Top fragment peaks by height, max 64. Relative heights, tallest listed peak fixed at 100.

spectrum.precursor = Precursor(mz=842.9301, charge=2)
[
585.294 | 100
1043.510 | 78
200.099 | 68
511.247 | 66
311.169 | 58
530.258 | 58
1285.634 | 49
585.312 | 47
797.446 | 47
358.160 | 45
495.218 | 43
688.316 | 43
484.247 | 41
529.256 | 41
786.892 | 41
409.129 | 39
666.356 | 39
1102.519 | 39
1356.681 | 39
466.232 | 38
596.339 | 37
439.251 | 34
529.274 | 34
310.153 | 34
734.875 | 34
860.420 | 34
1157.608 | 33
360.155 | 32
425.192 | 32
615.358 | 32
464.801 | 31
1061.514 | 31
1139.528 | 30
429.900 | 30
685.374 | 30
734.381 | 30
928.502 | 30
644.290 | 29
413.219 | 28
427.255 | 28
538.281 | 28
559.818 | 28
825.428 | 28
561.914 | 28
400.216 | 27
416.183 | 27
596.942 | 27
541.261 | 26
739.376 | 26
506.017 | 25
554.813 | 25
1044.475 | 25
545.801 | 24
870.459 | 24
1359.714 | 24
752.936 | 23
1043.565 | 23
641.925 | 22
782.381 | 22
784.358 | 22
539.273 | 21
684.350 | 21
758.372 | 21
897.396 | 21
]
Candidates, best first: {"LSQAELDMIVTAHEK": "secure, 99%"}
Mods: none | Mass error: -2.7 ppm | Bonds covered: 7 of 14 | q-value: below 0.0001 | From protein: Pentapeptide repeat protein (CCNA_02342, A0A0H3CBU5) | Measured neutral mass: 1683.846 Da | Order taken from the database: L1-Q3, D7-M8, I9-V10, A12-K15
Identified fragments: 311.169 b3-H2O | 358.160 int. ELD | 360.155 int. LDM | 400.216 b4 | 466.232 y4-H2O | 484.247 y4 | 511.247 b5-H2O | 529.256 b5 | 585.294 y5 | 666.356 y6-H2O | 797.446 y7 | 1043.510 y9 | 1285.634 y11 | 1356.681 y12

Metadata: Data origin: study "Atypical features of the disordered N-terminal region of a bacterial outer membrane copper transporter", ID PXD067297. Sample organism: Caulobacter vibrioides NA1000. Recorded for this sample: strain: NA1000; medium: PYE. Protease for the digest: trypsin. Acquisition instrument: timsTOF Pro.